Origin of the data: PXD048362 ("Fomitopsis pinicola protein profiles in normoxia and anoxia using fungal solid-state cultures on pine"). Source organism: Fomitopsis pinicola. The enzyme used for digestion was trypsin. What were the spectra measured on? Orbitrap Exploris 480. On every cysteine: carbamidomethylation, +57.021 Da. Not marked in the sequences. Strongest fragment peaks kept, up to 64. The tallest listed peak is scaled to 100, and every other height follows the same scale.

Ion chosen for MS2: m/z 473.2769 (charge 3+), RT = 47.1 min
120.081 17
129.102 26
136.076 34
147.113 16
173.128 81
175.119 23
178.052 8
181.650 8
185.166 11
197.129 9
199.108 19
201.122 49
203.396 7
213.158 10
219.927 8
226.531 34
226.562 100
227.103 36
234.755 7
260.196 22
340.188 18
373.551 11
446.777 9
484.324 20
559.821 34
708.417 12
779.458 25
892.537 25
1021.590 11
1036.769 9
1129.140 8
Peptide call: TVVPELASHPLVR, near certain, 99%
Mods: none
Formula: C64H108N18O18
Bonds covered: 8 of 12
From protein: Aldehyde dehydrogenase domain-containing protein (FOMPIDRAFT_127176, S8EEX1)
Location: 173-185
Stretches of unproven order: T1-V2, S8-H9, P10-V12
Assigned peaks: {"y1": 175.12, "y4": 484.32, "y6": 708.42, "y7": 779.46, "y8": 892.54, "y8^2+": 446.78, "y9": 1021.59, "y10^2+": 559.82, "y10^3+": 373.55, "b2": 201.12, "a2": 173.13, "internal VP": 197.13, "internal PE-28": 199.11, "internal PE": 227.10, "internal PEL": 340.19}